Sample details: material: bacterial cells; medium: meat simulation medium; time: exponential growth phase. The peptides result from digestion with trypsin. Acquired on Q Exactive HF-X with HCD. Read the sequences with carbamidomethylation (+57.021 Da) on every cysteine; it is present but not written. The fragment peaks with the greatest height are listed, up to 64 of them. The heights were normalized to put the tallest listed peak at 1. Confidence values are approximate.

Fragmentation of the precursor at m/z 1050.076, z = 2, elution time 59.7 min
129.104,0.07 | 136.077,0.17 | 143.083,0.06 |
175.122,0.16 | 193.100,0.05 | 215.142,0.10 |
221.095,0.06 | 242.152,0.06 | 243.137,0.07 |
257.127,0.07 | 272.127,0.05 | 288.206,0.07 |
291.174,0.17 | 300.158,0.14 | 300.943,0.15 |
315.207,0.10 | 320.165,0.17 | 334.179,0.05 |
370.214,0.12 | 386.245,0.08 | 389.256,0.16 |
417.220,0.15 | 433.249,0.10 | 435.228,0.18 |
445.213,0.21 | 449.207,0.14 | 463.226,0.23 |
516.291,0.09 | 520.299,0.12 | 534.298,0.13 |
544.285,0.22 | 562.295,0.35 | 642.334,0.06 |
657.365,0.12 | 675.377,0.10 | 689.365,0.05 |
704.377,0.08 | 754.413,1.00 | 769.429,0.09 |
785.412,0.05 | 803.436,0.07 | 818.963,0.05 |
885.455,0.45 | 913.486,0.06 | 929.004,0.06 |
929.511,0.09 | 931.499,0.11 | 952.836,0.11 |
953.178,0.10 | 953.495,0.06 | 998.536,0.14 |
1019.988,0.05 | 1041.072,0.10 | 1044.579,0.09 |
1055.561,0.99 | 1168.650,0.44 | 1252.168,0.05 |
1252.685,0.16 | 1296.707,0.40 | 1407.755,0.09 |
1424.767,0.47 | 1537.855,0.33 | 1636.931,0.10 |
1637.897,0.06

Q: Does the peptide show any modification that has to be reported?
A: Modifications to report: none.

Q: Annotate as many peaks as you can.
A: 136.077 (immonium Y), 175.122 (y1), 193.100 (internal-GY-CO), 215.142 (a2), 221.095 (internal-GY), 242.152 (internal-IQ), 243.137 (b2), 257.127 (internal-QQ), 288.206 (y2), 300.158 (b3), 320.165 (internal-GYV), 334.179 (internal-IGY), 370.214 (internal-IQQ), 389.256 (y3), 433.249 (internal-IGYV), 435.228 (a4), 445.213 (b4-H2O), 463.226 (b4), 520.299 (y4), 534.298 (a5), 544.285 (b5-H2O), 562.295 (b5), 657.365 (b6-H2O), 675.377 (b6), 704.377 (y12-NH3^2), 754.413 (y6), 769.429 (y13^2), 803.436 (b7), 818.963 (y14^2), 885.455 (y7), 913.486 (b8-H2O), 929.004 (y16^2), 929.511 (y16^2 iso1), 931.499 (b8), 998.536 (y8), 1041.072 (p-H2O^2), 1044.579 (b9), 1055.561 (y9), 1168.650 (y10), 1296.707 (y11), 1407.755 (y12-NH3), 1424.767 (y12), 1537.855 (y13), 1636.931 (y14)

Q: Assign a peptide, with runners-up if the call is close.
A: EIGYVIQQIGLMPHMTIR
Confidence: high
Next best: none close

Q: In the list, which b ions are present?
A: b2, b3, b4, b5, b6, b7, b8 and b9.

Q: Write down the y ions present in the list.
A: y1, y2, y3, y4, y6, y7, y8, y9, y10, y11, y12, y13, y14 and y16.